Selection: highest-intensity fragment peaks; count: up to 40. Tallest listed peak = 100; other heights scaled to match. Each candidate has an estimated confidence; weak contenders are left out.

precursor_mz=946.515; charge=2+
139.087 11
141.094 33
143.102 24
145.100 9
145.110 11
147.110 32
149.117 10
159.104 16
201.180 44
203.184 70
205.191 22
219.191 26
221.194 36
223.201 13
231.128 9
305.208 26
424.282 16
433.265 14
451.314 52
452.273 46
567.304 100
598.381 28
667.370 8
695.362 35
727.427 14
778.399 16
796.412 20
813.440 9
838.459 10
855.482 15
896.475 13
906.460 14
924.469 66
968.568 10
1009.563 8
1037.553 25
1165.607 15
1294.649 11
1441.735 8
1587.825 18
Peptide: (itraq8)-FDQTQIQEFK(itraq8)
Chance of being right: 0.99
Not ruled out: none
Formula: C72[13C]14H134N20[15N]2O25
Cleavages seen: 9 of 9
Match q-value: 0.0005
Observed mass: 1891.015 Da
Order not shown by the fragments: none
Assignments: 567.304 b2; 924.469 b5; 451.314 y1; 452.273 b1; 695.362 b3; 598.381 y2; 1037.553 b6; 796.412 b4; 424.282 a1; 778.399 b4-18; 1165.607 b7; 855.482 y4; 906.460 b5-18; 727.427 y3; 896.475 a5; 1294.649 b8; 838.459 y4-17; 968.568 y5; 1441.735 b9; 667.370 a3

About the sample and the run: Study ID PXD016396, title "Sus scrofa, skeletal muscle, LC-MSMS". The sample derives from Sus scrofa domesticus. Experimental condition: run type: fraction series; strain: Duroc x Landrace x Large White crossbred; material: longissimus dorsi skeletal muscle; multiplexed diets: control (1.31% lysine), lysine deficiency (0.83% lysine), lysine rescue, pooled reference; fraction: 12. Proteolysis: trypsin. Instrument: Orbitrap Fusion, HCD.